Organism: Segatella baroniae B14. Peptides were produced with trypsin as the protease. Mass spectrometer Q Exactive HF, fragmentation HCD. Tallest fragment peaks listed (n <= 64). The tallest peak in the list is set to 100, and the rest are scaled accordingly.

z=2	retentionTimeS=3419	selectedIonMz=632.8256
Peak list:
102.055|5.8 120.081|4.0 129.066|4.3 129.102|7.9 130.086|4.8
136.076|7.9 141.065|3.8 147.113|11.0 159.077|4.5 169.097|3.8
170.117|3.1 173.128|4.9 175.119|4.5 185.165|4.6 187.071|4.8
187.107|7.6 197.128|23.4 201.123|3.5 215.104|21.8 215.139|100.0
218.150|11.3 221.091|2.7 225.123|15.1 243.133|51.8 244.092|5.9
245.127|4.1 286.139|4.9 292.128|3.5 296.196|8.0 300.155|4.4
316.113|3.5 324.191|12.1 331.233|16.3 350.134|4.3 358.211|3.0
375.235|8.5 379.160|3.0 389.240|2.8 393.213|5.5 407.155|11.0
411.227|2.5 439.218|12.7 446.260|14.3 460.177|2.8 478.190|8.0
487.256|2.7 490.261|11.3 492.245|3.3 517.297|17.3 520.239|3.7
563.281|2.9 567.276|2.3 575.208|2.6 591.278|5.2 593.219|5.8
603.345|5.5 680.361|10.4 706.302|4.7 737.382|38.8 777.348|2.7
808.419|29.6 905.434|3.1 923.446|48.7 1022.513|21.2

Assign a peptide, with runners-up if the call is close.
ELVDAGYADLAK
Match confidence: firm, 99%

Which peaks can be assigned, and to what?
215.139 a2
243.133 b2
923.446 y9
737.382 y7
808.419 y8
215.104 int VD
1022.513 y10
517.297 y5
331.233 y3
225.123 b2-H2O
446.260 y4
439.218 b4-H2O
324.191 b3-H2O
218.150 y2
147.113 y1
407.155 int DAGY
680.361 y6
136.076 Y immonium
129.102 y1-H2O
187.107 int VD-CO
244.092 int DAG
102.055 a1
286.139 int VDA
187.071 int DA
130.086 y1-NH3
159.077 int DA-CO
300.155 int ADL
350.134 int YAD
129.066 int AG
292.128 int AGY
201.123 y2-NH3
905.434 y9-H2O
221.091 int GY
567.276 b6-H2O

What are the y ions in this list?
y1, y2, y3, y4, y5, y6, y7, y8, y9 and y10.

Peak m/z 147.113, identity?
Peak at m/z 147.113, assigned y1: the last residue (K), charge 1+.